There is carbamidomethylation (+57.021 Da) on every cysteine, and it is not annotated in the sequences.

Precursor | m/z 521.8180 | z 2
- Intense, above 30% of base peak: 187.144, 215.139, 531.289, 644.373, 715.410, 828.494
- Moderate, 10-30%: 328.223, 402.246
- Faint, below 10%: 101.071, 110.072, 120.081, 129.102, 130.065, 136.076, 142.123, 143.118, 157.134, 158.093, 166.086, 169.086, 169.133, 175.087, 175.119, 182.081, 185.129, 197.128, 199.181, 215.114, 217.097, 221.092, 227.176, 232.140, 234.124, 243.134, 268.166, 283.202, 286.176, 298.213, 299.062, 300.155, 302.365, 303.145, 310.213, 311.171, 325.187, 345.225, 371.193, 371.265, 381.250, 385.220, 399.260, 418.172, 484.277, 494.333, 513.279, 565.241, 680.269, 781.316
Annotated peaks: y1 (175.12), y2 (232.14), y3 (345.23), y4 (402.25), y5 (531.29), y6 (644.37), y7 (715.41), y8 (828.49), b2 (215.14), b3 (328.22), b4 (399.26), y1-NH3 (158.09), y2-NH3 (215.11), y4-NH3 (385.22), y5-H2O (513.28), b2-H2O (197.13), b3-H2O (310.21), b4-H2O (381.25), b5-H2O (494.33), a2 (187.14), a4 (371.27), internal LA-CO (157.13), internal LA (185.13), internal LL-CO (199.18), internal LL (227.18), internal IE (243.13), internal LLA (298.21), internal IEG (300.16), internal AIEG (371.19)
Rank 1: TLLAIEGLGR - 0.99
Modified residues: none | Molecular formula: C46H83N13O14 | Theoretical neutral mass: 1041.6182 Da | Precursor error: +3.1 ppm | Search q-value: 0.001

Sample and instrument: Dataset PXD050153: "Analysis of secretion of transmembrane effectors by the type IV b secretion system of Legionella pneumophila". Species: Legionella pneumophila. Proteolytic enzyme: trypsin. For these measurements the instrument was Q Exactive and fragmentation was done by HCD.